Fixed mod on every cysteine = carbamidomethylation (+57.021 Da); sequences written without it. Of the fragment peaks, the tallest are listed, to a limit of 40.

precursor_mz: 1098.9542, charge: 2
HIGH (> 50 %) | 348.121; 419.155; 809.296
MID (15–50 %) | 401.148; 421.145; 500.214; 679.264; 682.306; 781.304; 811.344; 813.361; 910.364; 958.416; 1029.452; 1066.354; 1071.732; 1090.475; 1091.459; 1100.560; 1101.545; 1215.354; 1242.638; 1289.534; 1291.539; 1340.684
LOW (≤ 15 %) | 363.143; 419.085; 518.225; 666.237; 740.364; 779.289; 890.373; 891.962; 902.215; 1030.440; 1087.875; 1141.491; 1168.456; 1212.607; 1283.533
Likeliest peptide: SMEAVCMVMEAFENYEEK, probability 99%
Molecular formula: C92H141N21O33S4; Calculated monoisotopic mass: 2195.8884 Da; Precursor mass error: +2.5 ppm; Matched intensity: 49%; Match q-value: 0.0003; Protein: von Willebrand factor A domain-containing protein 8 (Vwa8, Q8CC88); Species: Mus musculus
Peak labels:
- 348.121: b3
- 401.148: b4-H2O
- 419.155: b4
- 500.214: b5-H2O
- 518.225: b5
- 682.306: y5
- 781.304: a7
- 809.296: b7
- 811.344: y6
- 958.416: y7
- 1029.452: y8
- 1168.456: b10
- 1289.534: y10

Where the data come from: Source species: Mus musculus. Sample details: material: sperm from caudal epididymis; time: 8 weeks old; multiplexed genotypes: Tmem232 knockout and wild type. Protein digestion was performed with trypsin. Spectra from timsTOF Pro. These are deconvoluted peaks, so an ion of higher charge, the precursor included, can appear at its 1+ m/z.